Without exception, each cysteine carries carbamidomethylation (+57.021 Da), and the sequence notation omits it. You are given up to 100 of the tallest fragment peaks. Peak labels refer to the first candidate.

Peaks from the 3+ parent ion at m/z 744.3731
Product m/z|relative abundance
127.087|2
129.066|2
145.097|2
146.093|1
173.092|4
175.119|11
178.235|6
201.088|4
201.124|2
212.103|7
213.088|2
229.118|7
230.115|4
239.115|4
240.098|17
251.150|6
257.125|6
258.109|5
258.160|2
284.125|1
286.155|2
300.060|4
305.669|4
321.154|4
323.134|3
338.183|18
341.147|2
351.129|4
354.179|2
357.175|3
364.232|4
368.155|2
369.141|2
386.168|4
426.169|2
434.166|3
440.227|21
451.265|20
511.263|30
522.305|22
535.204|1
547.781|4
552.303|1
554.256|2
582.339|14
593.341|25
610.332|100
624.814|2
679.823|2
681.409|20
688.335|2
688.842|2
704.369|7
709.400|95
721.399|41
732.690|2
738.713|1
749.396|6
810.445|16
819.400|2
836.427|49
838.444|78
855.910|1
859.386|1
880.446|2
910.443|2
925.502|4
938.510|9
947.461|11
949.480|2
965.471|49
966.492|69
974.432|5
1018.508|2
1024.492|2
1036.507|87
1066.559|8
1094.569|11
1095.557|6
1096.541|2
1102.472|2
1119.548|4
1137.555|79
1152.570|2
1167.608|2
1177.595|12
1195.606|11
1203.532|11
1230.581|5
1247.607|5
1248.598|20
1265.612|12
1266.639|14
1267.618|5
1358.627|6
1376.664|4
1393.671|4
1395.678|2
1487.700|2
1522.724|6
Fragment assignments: 175.119 is y1, 338.183 is y2, 451.265 is y3, 522.305 is y4, 593.341 is y5, 721.399 is y6, 836.427 is y7, 965.471 is y8, 1036.507 is y9, 1137.555 is y10, 1265.612 is y11, 1393.671 is y12, 1522.724 is y13, 440.227 is b4, 511.263 is b5, 610.332 is b6, 305.669 is b6 2+, 709.400 is b7, 838.444 is b8, 966.492 is b9, 1094.569 is b10, 547.781 is b10 2+, 1195.606 is b11, 1266.639 is b12, 1395.678 is b13, 947.461 is b18 2+, 321.154 is y2-NH3, 704.369 is y6-NH3, 819.400 is y7-NH3, 1119.548 is y10-H2O, 1247.607 is y11-H2O, 1248.598 is y11-NH3, 688.335 is y12-H2O 2+, 212.103 is b4-NH3 2+, 949.480 is b9-NH3, 1177.595 is b11-H2O, 624.814 is b12-H2O 2+, 582.339 is a6, 681.409 is a7, 810.445 is a8, 938.510 is a9, 1066.559 is a10, 1167.608 is a11, 145.097 is int TA-CO, 173.092 is int TA, 201.088 is int AE, 201.124 is int VE-CO, 213.088 is int PD, 229.118 is int VE, 230.115 is int QT, 240.098 is int EQ-H2O, 257.125 is int QQ, 258.109 is int EQ, 284.125 is int APD, 357.175 is int VEQ, 368.155 is int EQQ-H2O, 386.168 is int EQQ, 688.842 is y12-H2O 2+ M+1
Putative peptide: RAPDAVVEQQTAEDQAALYR, almost certain
Mods: none | Theoretical neutral mass: 2230.0978 Da | Bond coverage: 16 of 19 | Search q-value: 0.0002 | Protein match: Peroxisomal multifunctional enzyme type 2 (LOC113504311, A0A7E5WQC5) | Order taken from the database: R1-D4

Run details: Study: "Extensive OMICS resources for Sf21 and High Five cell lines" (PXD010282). Species in the dataset: Spodoptera frugiperda and Trichoplusia ni. Sample details: strain: High Five; material: cells; extract: tryptic peptides, high pH reversed-phase prefractionated; method: MaxQuant Andromeda peak list, HCD FTMS. Proteins were proteolysed with trypsin. Multiply charged fragments may be listed at their singly charged m/z, since the data were charge-deconvoluted.